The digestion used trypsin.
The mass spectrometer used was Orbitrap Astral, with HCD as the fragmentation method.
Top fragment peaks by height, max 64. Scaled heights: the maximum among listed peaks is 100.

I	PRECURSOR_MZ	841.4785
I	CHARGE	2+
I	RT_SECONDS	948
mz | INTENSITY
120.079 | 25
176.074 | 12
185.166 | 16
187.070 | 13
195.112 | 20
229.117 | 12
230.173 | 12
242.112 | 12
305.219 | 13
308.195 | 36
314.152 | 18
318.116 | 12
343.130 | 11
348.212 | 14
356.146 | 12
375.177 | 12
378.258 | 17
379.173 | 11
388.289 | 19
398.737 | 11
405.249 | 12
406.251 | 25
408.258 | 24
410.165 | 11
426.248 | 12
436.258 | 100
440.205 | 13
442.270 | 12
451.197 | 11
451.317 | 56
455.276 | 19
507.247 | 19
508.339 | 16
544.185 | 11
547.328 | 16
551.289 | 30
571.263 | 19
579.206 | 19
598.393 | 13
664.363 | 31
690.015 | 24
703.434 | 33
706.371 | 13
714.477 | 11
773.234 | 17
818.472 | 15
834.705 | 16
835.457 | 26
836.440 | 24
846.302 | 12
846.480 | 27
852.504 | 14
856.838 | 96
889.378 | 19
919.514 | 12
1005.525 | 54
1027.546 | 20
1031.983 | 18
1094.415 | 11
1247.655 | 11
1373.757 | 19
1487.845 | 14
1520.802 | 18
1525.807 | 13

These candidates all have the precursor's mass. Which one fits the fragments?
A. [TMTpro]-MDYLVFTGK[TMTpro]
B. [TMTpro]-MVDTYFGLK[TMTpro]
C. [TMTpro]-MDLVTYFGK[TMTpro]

Option C.

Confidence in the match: 99%
Peak assignments: {"immonium F": 120.079, "a1": 408.258, "b1": 436.258, "y1": 451.317, "y2": 508.339, "b2": 551.289, "b3": 664.363, "y4": 818.472, "b5-H2O": 846.480, "y5": 919.514, "b6": 1027.546}